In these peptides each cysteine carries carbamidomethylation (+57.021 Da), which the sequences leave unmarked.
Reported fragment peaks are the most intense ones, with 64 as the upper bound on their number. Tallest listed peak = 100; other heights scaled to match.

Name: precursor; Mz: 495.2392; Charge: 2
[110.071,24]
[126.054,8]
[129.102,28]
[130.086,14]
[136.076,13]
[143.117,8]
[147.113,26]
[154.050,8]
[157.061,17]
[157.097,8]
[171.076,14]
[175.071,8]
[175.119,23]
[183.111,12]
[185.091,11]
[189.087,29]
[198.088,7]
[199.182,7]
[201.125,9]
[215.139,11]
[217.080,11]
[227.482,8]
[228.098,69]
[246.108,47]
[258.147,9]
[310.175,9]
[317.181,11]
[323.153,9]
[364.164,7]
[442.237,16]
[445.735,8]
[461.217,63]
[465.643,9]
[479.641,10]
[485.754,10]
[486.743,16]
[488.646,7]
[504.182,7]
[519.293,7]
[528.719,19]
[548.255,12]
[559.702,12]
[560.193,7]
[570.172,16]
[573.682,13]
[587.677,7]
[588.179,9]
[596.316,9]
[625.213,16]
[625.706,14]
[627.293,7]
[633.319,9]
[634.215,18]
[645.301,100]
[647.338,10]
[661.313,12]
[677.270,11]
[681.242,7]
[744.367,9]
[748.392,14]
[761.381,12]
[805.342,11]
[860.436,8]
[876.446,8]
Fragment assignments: 147.11: y1 +K, 364.16: y3 +CG, 461.22: y4 +P, 548.26: y5 +S, 645.30: y6 +P, 323.15: y6++, 744.37: y7 +V, 175.07: b2 +SS, 246.11: b3 +A, 129.10: y1-H2O, 130.09: y1-NH3, 627.29: y6-H2O, 157.06: b2-H2O, 228.10: b3-H2O, 157.10: internal PS-CO, 185.09: internal PS
Putative peptide: SSAVPSPCGK
Reliability: confident
Alternatives: n/a
PTMs: only the fixed ones | Error: -0.9 ppm | Explained intensity: 44% | Bonds covered: 7 of 9 | Source protein: Very long-chain specific acyl-CoA dehydrogenase, mitochondrial (ACADVL, P48818) | Observed mass: 988.464 Da

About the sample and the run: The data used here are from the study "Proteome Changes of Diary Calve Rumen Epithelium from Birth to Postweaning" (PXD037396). Sample source (organism): Bos taurus. Sample conditions: strain: Holstein; material: rumen epithelium. The digest was prepared with trypsin. The fragmentation method was HCD, and the measurements were made on Q Exactive HF.